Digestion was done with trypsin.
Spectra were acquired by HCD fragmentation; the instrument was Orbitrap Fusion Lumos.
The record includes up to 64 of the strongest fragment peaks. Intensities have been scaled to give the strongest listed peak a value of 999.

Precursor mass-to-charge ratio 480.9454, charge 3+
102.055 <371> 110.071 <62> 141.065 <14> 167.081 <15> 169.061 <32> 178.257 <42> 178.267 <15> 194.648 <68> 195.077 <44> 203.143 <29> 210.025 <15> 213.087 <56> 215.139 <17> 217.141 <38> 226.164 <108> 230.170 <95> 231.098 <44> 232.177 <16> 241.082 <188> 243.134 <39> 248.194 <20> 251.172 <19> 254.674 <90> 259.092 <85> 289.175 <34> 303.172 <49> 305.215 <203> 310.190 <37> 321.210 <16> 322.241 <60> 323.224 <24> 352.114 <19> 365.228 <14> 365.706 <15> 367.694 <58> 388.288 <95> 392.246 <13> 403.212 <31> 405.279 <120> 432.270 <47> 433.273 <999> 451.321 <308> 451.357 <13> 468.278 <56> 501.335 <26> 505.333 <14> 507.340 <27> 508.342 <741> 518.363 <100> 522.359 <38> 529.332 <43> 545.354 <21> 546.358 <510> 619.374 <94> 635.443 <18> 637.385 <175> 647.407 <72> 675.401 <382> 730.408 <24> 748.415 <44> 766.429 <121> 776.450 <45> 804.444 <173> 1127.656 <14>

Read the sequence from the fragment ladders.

A precursor at m/z 480.9454 with charge 3+ means a neutral mass of 1439.814 Da.

y ladder, read from the C-terminal end, beginning with water plus a proton (19.018):
y1 451.321: +432.303 = K(+304.21)
y2 508.342: +57.021 = G
y3 637.385: +129.043 = E
y4 766.429: +129.044 = E
Interval from the last y ion to the full peptide (MH+): 674.39 = an unassigned stretch

In the b series, reading runs from the N-terminus and begins at a proton (1.007):
b1 433.273: +432.266 = Q with the terminal +304.21
b2 546.358: +113.085 = L/I
b3 675.401: +129.043 = E
b4 804.444: +129.043 = E
Spacing between the final b ion and MH+ minus water: 618.37 = possibly K(+304.21) + W

The sequence assigned to this spectrum is (tmtpro)-QLEEEGK(tmtpro), and its computed mass is 1439.812 Da. Note that the steps do not separate L from I.

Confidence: very strong
Fragment assignments: 102.055 immonium E | 215.139 int LE-CO | 226.164 y1 2+ | 231.098 int EE-CO | 241.082 int EE-H2O | 243.134 int LE | 254.674 y2 2+ | 259.092 int EE | 305.215 whole tag | 310.190 y3-H2O 2+ | 405.279 a1 | 433.273 b1 | 451.321 y1 | 508.342 y2 | 518.363 a2 | 529.332 b2-NH3 | 546.358 b2 | 619.374 y3-H2O | 637.385 y3 | 647.407 a3 | 675.401 b3 | 748.415 y4-H2O | 766.429 y4 | 776.450 a4 | 804.444 b4